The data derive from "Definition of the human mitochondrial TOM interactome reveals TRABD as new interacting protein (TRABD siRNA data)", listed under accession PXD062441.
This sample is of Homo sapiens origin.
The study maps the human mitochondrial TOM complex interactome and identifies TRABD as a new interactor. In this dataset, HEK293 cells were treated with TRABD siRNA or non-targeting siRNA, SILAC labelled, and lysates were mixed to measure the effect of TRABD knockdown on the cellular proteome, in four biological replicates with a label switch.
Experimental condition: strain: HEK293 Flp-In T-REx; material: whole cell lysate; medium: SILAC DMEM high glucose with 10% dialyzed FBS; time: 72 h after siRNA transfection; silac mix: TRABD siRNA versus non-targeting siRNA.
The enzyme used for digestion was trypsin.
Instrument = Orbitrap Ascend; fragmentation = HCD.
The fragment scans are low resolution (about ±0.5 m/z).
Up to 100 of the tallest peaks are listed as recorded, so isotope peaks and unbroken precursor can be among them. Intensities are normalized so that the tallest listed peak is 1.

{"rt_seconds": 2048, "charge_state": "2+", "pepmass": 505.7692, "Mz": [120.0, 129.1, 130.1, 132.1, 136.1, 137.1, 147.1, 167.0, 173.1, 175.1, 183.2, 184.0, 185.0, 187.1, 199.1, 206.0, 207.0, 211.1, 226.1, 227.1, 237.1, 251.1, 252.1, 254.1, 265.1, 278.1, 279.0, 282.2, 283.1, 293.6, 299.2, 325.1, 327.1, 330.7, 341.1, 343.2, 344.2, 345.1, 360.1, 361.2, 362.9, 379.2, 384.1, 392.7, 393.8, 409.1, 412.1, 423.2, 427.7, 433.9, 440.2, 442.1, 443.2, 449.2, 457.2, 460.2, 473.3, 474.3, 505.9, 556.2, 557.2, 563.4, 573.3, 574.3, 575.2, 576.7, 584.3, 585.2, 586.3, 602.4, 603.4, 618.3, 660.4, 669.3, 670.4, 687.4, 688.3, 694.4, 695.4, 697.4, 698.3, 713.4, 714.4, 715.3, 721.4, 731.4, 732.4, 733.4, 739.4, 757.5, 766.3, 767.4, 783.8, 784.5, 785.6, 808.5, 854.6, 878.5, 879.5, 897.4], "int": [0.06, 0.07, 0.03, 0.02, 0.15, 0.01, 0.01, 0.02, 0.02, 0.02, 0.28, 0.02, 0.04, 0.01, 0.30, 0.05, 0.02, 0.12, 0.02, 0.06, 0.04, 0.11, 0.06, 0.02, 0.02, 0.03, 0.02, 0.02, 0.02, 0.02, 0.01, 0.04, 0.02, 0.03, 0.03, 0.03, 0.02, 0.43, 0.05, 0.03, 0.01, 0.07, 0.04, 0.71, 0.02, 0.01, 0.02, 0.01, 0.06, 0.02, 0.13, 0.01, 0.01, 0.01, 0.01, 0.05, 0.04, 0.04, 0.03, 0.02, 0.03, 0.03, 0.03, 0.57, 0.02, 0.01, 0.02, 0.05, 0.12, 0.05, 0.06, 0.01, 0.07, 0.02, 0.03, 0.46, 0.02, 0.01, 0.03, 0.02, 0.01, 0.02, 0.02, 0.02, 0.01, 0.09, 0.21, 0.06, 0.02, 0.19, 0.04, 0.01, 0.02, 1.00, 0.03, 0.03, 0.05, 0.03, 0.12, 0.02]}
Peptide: LLPLNDC[Carbamidomethyl]R[Label:13C(6)15N(4)] (0.99)
Modified residues: carbamidomethylation on C7 and a heavy SILAC label on R8
Bond coverage: 6 of 7
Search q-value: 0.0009
Protein match: Cofilin-2 (CFL2, Q9Y281)
Location: 74-81
Observed mass: 1009.524 Da
Matched peaks: y1 185.0, a2 199.1, b2 227.1, y2-H2O 327.1, y2 345.1, y6++ 392.7, y7-H2O++ 440.2, y3 460.2, y4-NH3 557.2, y4 574.3, y4 M+1 575.2, y5-NH3 670.4, y5 687.4, y5 M+1 688.3, y6-H2O 766.3, y6 784.5, y6 M+1 785.6, b7-H2O 808.5, y7-H2O 879.5